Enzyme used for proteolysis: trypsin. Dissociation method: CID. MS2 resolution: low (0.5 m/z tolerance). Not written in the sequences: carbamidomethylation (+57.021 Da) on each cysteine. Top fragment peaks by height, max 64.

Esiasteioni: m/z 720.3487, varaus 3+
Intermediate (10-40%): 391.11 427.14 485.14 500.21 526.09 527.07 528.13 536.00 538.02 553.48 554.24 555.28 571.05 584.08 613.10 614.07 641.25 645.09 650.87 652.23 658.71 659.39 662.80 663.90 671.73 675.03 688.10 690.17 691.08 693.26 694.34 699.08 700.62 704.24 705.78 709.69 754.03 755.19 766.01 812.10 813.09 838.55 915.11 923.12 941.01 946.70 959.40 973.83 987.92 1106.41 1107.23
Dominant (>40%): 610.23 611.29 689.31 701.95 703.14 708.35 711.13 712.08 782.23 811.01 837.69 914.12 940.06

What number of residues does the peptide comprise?
19 residues long.

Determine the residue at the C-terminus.
K, that is, lysine.

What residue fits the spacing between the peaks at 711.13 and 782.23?
Here the gap is 71.10, a match for alanine (A) with its residue mass of 71.04.

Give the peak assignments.
b12 2+ at 610.23 | b7 at 711.13 | y11 2+ at 689.31 | y14 2+ at 837.69 | b7 isotope at 712.08 | y7 at 940.06 | b8 at 782.23 | y6 at 811.01 | y17 2+ at 973.83 | b11 2+ at 553.48 | y7 isotope at 941.01 | b5 at 485.14 | y4 at 538.02 | y7-NH3 at 923.12 | y5 at 650.87 | b13 2+ at 675.03 | b11 at 1106.41 | y6 isotope at 812.10 | y3 at 391.11 | y9 2+ at 584.08

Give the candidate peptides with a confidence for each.
  VLSANPEAPLNIECLM[Oxidation]DEK	0.99

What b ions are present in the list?
b5, b7, b8, b11, b12 and b13.

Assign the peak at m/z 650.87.
The ion y5 accounts for m/z 650.87: the last 5 residues (LMDEK), charge 1+.

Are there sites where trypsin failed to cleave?
No.